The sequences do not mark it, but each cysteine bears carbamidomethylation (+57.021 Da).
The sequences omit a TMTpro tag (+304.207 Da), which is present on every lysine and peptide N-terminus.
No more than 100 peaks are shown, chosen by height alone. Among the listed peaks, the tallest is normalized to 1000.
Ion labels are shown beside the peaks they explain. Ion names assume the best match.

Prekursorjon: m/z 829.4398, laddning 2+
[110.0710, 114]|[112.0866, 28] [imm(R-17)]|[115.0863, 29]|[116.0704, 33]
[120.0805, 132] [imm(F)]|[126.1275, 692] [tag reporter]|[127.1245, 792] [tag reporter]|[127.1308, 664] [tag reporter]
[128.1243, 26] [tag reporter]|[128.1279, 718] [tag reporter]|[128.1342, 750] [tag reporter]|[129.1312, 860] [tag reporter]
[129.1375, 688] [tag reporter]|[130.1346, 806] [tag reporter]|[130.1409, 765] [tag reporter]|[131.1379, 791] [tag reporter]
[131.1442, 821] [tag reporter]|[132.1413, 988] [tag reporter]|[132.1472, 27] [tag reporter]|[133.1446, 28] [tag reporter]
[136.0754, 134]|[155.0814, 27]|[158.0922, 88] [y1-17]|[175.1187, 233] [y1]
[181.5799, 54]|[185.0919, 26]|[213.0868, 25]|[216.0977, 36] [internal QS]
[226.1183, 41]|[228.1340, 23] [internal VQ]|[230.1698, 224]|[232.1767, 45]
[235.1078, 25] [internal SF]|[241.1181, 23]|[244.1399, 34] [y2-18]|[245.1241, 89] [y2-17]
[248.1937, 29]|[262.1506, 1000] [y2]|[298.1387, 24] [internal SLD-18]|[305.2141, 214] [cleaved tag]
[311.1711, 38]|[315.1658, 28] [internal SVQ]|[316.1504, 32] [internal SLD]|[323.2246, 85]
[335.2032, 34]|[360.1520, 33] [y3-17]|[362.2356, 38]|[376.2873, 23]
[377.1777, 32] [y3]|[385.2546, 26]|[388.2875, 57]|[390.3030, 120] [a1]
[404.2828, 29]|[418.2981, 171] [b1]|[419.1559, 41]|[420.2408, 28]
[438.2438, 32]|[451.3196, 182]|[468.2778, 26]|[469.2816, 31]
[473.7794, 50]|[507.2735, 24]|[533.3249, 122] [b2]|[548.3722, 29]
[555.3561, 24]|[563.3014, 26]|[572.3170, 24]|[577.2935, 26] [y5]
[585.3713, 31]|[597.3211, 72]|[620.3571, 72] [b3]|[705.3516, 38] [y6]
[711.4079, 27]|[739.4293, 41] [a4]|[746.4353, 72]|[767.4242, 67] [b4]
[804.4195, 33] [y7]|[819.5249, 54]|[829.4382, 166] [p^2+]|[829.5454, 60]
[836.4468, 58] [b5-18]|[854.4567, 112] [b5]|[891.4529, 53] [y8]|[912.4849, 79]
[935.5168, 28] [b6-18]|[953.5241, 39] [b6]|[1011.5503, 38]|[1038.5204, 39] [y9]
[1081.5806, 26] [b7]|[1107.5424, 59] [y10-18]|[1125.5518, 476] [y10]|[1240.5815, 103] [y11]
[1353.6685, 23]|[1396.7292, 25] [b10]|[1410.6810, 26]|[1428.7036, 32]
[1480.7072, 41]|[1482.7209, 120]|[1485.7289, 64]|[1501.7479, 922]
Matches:
1. IDSFSVQSLDSR - very high
PTMs: only the fixed ones
Chemical formula: C65[13C]7H117N17[15N]2O25
Precursor mass error: +0.4 ppm
Explained intensity: 80%
Bond coverage: 10 of 11
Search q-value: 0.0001
Protein match: TATA element modulatory factor (Tmf1, B9EKI3)
Species: Mus musculus
Order not shown by the fragments: S8-L9

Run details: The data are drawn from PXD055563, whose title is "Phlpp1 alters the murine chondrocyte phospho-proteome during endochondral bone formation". Source organism: Mus musculus. Recorded for this sample: material: chondrocytes; extract: total protein (unenriched); fraction: 04. Digestion enzyme: trypsin. Instrument of acquisition: Orbitrap Fusion Lumos.